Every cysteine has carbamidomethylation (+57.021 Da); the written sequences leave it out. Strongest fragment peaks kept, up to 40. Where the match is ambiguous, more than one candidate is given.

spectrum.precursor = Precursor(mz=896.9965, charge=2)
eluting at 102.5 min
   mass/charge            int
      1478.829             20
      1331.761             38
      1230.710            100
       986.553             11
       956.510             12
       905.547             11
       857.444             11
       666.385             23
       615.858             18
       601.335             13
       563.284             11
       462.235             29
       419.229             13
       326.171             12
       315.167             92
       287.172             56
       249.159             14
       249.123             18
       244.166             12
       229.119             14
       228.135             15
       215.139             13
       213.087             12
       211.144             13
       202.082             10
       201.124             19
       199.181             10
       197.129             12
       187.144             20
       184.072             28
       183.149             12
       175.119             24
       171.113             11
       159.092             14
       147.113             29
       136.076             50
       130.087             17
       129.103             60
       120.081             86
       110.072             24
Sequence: (+43.01)-TGLFTPDLAFEAIVKK
Confidence in the match: strong, 90%
Alternative assignments: none in contention
Monoisotopic mass: 1791.9771 Da
Intensity explained: 72%
Bond coverage: 6 of 15
Source protein: Dynamin-2 (DNM2, P50570)
Location: 400-415
Annotated peaks: 120.081 is F immonium; 129.103 is y1-H2O; 130.087 is y1-NH3; 147.113 is y1; 171.113 is GL internal; 184.072 is b2-H2O; 201.124 is DL-CO internal; 202.082 is b2; 213.087 is PD internal; 229.119 is DL internal; 249.123 is FT internal; 287.172 is a3; 315.167 is b3; 326.171 is PDL internal; 419.229 is GLFT internal; 462.235 is b4; 563.284 is b5; 615.858 is y11 2+; 666.385 is y12 2+; 905.547 is y8; 1230.710 is y11; 1331.761 is y12; 1478.829 is y13

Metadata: The sample originates from Homo sapiens. Conditions of this sample: material: bladder tissue; method: LC-MS/MS, Q Exactive HF. Proteolysis was carried out with trypsin. Fragmentation technique: HCD.